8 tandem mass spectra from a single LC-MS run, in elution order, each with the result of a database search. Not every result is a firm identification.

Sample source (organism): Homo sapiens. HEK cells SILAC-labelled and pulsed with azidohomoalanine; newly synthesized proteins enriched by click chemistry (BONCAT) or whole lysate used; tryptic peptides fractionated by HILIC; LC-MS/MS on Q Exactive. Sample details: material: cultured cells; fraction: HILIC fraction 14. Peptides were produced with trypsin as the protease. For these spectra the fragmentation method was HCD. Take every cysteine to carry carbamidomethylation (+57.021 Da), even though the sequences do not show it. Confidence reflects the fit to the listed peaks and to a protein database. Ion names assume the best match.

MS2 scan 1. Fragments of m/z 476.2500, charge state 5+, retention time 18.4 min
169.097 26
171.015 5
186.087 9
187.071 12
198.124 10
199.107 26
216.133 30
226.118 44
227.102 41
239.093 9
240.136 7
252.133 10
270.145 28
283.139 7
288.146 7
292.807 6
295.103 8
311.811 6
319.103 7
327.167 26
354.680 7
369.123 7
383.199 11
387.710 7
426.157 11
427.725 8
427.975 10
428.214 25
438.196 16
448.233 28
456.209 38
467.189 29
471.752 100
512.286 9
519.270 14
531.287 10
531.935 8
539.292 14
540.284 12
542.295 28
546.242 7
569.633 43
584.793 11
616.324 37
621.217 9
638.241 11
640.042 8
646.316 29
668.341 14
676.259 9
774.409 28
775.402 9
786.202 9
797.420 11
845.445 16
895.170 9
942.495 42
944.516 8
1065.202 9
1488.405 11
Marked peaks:
- 531.29: y4
- 646.32: y5
- 774.41: y6
- 387.71: y6^2
- 845.45: y7
- 942.50: y8
- 471.75: y8^2
- 584.79: y10^2
- 569.63: y15^3
- 216.13: b2
- 542.30: b6
- 616.32: b18^3
- 668.34: y12-H2O^2
- 198.12: b2-H2O
- 199.11: b2-NH3
- 327.17: b7-H2O^2
- 169.10: int PA
- 186.09: int GQ
- 187.07: int GE
- 226.12: int PQ
- 227.10: int EP
- 252.13: int PAT-H2O
- 270.15: int PAT
- 283.14: int GQP
- 456.21: int PATGE
- 539.29: int PQKGQ
Suggested sequence: SKPATGEPQKGQPEPAKDQQQK - 90%
Chemical formula: C100H165N31O36
Theoretical neutral mass: 2376.2034 Da

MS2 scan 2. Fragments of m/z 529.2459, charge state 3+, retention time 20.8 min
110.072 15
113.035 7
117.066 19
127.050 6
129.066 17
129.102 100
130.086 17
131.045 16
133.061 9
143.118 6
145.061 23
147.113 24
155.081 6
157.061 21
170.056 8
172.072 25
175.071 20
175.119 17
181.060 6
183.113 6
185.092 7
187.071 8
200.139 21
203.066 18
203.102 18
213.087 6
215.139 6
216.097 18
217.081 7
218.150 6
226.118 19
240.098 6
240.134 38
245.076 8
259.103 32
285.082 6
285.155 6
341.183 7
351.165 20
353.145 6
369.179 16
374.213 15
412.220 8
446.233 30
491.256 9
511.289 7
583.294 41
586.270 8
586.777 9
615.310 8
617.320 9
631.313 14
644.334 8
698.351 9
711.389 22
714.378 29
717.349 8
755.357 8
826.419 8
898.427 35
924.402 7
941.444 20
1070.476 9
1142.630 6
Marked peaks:
- 147.11: y1
- 218.15: y2
- 446.23: y4
- 583.29: y5
- 711.39: y6
- 826.42: y7
- 941.44: y8
- 1070.48: y9
- 586.27: y10^2
- 131.05: b1
- 129.10: y1-H2O
- 130.09: y1-NH3
- 200.14: y2-H2O
- 170.06: b2-H2O
- 285.08: b3-NH3
- 285.16: int GNL
- 110.07: Imm-H
- 586.78: y10^2 isotope
Suggested sequence: [Carbamyl]-SGNLTEDDKHNNAK - 99%
Chemical formula: C62H100N22O27
Theoretical neutral mass: 1584.7128 Da

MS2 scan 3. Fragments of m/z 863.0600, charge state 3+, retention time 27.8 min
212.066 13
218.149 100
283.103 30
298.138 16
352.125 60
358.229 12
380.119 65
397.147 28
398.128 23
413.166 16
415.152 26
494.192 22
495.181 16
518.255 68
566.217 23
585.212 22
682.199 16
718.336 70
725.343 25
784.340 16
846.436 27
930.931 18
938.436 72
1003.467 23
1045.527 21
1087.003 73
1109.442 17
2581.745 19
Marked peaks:
- 218.15: y2
- 518.26: y6
- 718.34: y8
- 846.44: y9
- 1045.53: y11
- 938.44: y19^2
- 1087.00: y22^2
- 415.15: b4
- 283.10: b3-H2O
- 397.15: b4-H2O
- 398.13: b4-NH3
- 494.19: b5-H2O
- 495.18: b5-NH3
- 566.22: b6-NH3
- 298.14: int PAE
- 413.17: int PAEN[Deamidated]
- 585.21: int PAEN[Deamidated]GD
Suggested sequence: EGNNPAEN[Deamidated]GDAKTDQAQKAEGAGDAK - 75% / EGNNPAENGDAKTDQ[Deamidated]AQKAEGAGDAK - 10%
The fragments leave the site open.

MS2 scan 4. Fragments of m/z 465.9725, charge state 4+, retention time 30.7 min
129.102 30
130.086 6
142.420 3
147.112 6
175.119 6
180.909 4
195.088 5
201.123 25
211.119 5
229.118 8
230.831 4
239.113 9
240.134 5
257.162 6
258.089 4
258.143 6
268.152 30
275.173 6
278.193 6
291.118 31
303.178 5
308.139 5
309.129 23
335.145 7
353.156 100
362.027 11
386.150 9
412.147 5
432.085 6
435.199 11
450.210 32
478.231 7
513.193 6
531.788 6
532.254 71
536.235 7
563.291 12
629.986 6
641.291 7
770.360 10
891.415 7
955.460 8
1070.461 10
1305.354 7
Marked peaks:
- 147.11: y1
- 275.17: y2
- 435.20: y3
- 532.25: y4
- 770.36: y6
- 478.23: y8^2
- 1070.46: y9
- 239.11: b2
- 353.16: b3
- 450.21: b4
- 563.29: b5
- 129.10: y1-H2O
- 130.09: y1-NH3
- 257.16: y2-H2O
- 258.14: y2-NH3
- 335.15: b3-H2O
- 211.12: a2
- 201.12: int VE-CO
- 229.12: int VE
- 258.09: int PC
- 386.15: int PCQ
Suggested sequence: HTNPIVEN[Deamidated]GQTHPCQK - 98%
Chemical formula: C77H121N25O27S
Theoretical neutral mass: 1859.8584 Da

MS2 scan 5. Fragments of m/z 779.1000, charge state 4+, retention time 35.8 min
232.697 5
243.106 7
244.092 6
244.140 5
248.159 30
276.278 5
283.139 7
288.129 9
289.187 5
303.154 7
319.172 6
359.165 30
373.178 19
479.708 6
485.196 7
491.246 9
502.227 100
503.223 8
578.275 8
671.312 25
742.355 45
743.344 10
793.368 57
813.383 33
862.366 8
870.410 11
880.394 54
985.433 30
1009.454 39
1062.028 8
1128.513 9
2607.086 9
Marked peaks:
- 248.16: y2
- 491.25: y4
- 578.28: y5
- 793.37: y8
- 880.39: y9
- 1128.51: y11
- 359.17: b3
- 671.31: b6
- 742.36: b7
- 813.38: b8
- 870.41: b9
- 985.43: b10
- 1009.45: y10-H2O
- 243.11: int NQ
- 244.09: int QD
- 244.14: int SR
Suggested sequence: DSRPSQAAGDNQGDEAKEQTFSGGTSQDTK with an M+1 precursor - 90%
Chemical formula: C123H194N40O55
Theoretical neutral mass: 3111.3613 Da

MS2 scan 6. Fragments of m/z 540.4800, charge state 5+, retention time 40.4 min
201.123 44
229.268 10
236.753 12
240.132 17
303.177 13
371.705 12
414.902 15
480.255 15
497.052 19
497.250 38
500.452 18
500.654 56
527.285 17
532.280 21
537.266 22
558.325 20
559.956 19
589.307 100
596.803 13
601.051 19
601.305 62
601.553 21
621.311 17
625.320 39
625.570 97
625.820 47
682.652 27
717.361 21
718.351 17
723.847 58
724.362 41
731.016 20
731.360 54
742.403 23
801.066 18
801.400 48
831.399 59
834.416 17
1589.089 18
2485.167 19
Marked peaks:
- 303.18: y2
- 532.28: y4
- 589.31: y5
- 717.36: y6
- 831.40: y7
- 480.26: y8^2
- 723.85: y13^2
- 731.02: y19^3
- 801.07: y21^3
- 500.45: y22^5
- 201.12: b2
- 801.40: y21^3 isotope
Suggested sequence: ISPPIKEEETKGDSVEKNQGTQQR - 90%
Chemical formula: C112H188N34O43
Theoretical neutral mass: 2697.3570 Da

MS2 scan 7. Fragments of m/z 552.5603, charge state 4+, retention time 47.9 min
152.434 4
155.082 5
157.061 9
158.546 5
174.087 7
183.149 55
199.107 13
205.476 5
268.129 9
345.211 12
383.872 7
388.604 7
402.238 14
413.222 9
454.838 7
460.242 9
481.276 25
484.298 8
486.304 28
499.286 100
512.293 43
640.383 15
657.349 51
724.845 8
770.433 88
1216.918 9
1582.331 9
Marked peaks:
- 345.21: y3
- 402.24: y4
- 499.29: y5
- 657.35: y7
- 770.43: y8
- 413.22: b4
- 512.29: b5
- 640.38: b6
- 481.28: y5-H2O
- 484.30: a5
- 155.08: int PG
- 199.11: int PT
Suggested sequence: ARGQVKPSTSSQPILSAPGPTK - 90%
Chemical formula: C95H163N29O31
Theoretical neutral mass: 2206.2070 Da

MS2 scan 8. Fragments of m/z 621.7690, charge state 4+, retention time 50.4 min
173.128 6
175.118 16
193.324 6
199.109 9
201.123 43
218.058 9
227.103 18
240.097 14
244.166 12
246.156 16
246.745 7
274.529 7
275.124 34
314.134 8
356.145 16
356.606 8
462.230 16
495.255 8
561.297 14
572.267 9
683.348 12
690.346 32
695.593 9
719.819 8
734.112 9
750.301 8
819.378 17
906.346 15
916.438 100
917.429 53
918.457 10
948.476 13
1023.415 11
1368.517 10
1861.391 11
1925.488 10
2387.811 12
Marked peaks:
- 175.12: y1
- 246.16: y2
- 462.23: y4
- 561.30: y5
- 690.35: y6
- 819.38: y7
- 916.44: y8
- 275.12: b2
- 750.30: b6
- 1023.42: b9
- 906.35: b8-H2O
- 199.11: int PE-CO
- 218.06: int GC
- 227.10: int PE
- 356.15: int PEE
Suggested sequence: HHSWSDSSVGCEQAPEEVSEAR - 90%
Chemical formula: C101H150N32O40S
Theoretical neutral mass: 2483.0408 Da